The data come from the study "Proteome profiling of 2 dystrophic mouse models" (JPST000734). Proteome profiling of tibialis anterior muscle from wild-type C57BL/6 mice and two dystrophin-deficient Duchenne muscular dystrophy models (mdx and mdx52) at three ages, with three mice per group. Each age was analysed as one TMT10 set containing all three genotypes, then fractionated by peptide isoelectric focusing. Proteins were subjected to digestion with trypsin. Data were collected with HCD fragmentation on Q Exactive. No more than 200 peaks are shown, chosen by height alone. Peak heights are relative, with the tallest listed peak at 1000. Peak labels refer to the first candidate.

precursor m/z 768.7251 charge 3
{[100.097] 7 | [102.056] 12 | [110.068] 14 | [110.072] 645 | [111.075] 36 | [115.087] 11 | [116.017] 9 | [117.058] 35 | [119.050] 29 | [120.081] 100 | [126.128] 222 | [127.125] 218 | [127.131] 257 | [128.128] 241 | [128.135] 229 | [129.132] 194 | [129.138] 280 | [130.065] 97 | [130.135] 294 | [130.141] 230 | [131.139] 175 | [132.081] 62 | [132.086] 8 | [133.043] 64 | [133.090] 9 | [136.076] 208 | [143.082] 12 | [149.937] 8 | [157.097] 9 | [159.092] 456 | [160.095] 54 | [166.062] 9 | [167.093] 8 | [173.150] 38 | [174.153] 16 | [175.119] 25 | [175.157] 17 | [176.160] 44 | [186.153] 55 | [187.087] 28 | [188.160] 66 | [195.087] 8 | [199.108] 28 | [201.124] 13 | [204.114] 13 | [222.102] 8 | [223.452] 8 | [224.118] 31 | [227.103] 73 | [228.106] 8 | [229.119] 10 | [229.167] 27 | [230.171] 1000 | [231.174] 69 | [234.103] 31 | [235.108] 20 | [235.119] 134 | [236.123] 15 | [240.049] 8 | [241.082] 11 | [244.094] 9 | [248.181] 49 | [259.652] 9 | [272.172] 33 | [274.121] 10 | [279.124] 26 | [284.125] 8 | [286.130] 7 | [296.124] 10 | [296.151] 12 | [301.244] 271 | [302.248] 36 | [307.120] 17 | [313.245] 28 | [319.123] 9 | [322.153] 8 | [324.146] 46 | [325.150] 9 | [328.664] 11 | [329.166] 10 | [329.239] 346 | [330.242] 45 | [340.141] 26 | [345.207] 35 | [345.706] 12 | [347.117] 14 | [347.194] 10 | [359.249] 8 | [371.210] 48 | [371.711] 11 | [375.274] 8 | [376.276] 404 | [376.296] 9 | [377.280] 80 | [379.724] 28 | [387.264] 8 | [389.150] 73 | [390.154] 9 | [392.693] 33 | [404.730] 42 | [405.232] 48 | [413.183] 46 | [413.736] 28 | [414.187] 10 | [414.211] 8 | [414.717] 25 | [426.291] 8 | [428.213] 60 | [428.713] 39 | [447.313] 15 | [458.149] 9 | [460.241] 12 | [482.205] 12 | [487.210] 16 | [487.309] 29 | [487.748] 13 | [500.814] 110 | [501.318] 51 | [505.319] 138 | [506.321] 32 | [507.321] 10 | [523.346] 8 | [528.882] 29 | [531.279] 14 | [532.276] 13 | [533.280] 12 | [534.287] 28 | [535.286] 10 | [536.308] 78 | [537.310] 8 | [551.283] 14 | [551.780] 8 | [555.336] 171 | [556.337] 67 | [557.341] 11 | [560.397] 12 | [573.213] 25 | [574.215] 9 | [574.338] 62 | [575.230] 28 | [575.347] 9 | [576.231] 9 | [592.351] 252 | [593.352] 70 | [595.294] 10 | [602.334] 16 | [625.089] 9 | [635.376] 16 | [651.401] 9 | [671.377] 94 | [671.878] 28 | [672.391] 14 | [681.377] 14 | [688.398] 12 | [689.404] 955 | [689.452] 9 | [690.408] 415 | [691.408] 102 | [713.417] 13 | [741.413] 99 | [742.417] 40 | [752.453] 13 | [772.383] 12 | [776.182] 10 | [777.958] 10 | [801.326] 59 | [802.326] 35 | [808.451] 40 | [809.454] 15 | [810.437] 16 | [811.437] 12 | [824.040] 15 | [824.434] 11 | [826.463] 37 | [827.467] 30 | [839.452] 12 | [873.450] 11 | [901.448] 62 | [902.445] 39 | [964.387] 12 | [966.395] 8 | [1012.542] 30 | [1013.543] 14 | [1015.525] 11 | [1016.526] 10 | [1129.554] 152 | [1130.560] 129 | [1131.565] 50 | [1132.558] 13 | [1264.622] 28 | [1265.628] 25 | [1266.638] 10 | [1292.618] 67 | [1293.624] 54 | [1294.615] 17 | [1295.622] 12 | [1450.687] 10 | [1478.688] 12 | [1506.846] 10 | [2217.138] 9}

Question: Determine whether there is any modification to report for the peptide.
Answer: Yes: a TMT 6/10/11-plex tag on the N-terminus, carbamidomethylation on C5 and a TMT 6/10/11-plex tag on K14.

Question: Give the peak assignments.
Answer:
376.28: y1
505.32: y2
592.35: y3
689.40: y4
345.21: y4^2
826.46: y5
413.74: y5^2
1012.54: y6
329.24: b1
426.29: b2
555.34: b3
741.41: b4
901.45: b5
1129.55: b7
1292.62: b8
1478.69: b9
359.25: y1-NH3
487.31: y2-H2O
574.34: y3-H2O
808.45: y5-H2O
404.73: y5-H2O^2
301.24: a1
713.42: a4
873.45: a5
1264.62: a8
199.11: int(PE-CO)
201.12: int(LD-CO)
227.10: int(PE)
229.12: int(LD)
235.12: int(HP)
274.12: int(C(cam)L)
296.15: int(WH-CO)
319.12: int(WC(cam)-CO)
322.15: int(HPS)
324.15: int(WH)
347.12: int(WC(cam))
389.15: int(C(cam)LD)
413.18: int(PEW)
487.21: int(YWH)
573.21: int(PEWC(cam))
575.23: int(WC(cam)LD)
801.33: int(PEWC(cam)LD)
102.06: imm(E)
110.07: imm(H)
133.04: imm(C(cam))
136.08: imm(Y)
159.09: imm(W)
230.17: cleaved tag
126.13: reporter
127.13: reporter
127.13: reporter
128.13: reporter
128.14: reporter
129.13: reporter
129.14: reporter
130.14: reporter
130.14: reporter
131.14: reporter
111.08: imm(H) 13C
160.10: imm(W) 13C
228.11: int(PE) 13C
231.17: cleaved tag 13C
236.12: int(HP) 13C
302.25: a1 13C
325.15: int(WH) 13C
330.24: b1 13C
345.71: y4^2 13C
377.28: y1 13C
390.15: int(C(cam)LD) 13C
414.19: int(PEW) 13C
506.32: y2 13C
507.32: y2 13C2
556.34: b3 13C
557.34: b3 13C2
574.22: int(PEWC(cam)) 13C
575.35: y3-H2O 13C
576.23: int(WC(cam)LD) 13C
593.35: y3 13C
690.41: y4 13C
691.41: y4 13C2
742.42: b4 13C
802.33: int(PEWC(cam)LD) 13C
809.45: y5-H2O 13C
827.47: y5 13C
902.45: b5 13C
1013.54: y6 13C
1130.56: b7 13C
1131.57: b7 13C2
1132.56: b7 13C3
1265.63: a8 13C
1266.64: a8 13C2
1293.62: b8 13C

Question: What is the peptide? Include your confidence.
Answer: (tmt)-VPEWC(cam)LDYWHPSEK(tmt)
Assignment confidence: 99%

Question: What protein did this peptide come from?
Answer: NADH dehydrogenase [ubiquinone] 1 beta subcomplex subunit 9 (Ndufb9, Q9CQJ8), residues 99 to 112.

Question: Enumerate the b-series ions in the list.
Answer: b1, b2, b3, b4, b5, b7, b8 and b9.

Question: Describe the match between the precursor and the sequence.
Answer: The calculated value is m/z 768.7223, and the resulting error is +3.6 ppm.

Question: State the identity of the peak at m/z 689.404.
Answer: The ion observed at m/z 689.404 is y4. It represents the last 4 residues (PSEK), charge 1+.